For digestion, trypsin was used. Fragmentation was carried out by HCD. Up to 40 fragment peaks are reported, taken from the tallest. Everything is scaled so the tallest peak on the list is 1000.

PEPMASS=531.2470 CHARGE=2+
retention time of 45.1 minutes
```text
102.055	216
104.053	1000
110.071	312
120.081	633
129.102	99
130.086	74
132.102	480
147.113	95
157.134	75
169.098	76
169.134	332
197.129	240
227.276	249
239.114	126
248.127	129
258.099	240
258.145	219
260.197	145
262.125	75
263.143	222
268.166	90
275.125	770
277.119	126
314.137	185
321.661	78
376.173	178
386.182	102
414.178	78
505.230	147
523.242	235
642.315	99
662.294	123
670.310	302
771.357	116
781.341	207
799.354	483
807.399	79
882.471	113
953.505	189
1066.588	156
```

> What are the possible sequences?
HHTFFEML
How sure: 99%

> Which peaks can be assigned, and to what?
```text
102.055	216 imm. E
104.053	1000 imm. M
110.071	312 imm. H
120.081	633 imm. F
129.102	99 ?
130.086	74 ?
132.102	480 y1
147.113	95 ?
157.134	75 ?
169.098	76 ?
169.134	332 ?
197.129	240 ?
227.276	249 ?
239.114	126 int(HT)
248.127	129 ?
258.099	240 ?
258.145	219 ?
260.197	145 ?
262.125	75 b4(2+)
263.143	222 y2
268.166	90 ?
275.125	770 b2
277.119	126 int(FE)
314.137	185 ?
321.661	78 ?
376.173	178 b3
386.182	102 int(HTF)
414.178	78 ?
505.230	147 b4-18
523.242	235 b4
642.315	99 a5
662.294	123 ?
670.310	302 b5
771.357	116 a6
781.341	207 b6-18
799.354	483 b6
807.399	79 ?
882.471	113 ?
953.505	189 ?
1066.588	156 ?
```

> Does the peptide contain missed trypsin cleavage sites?
No, none.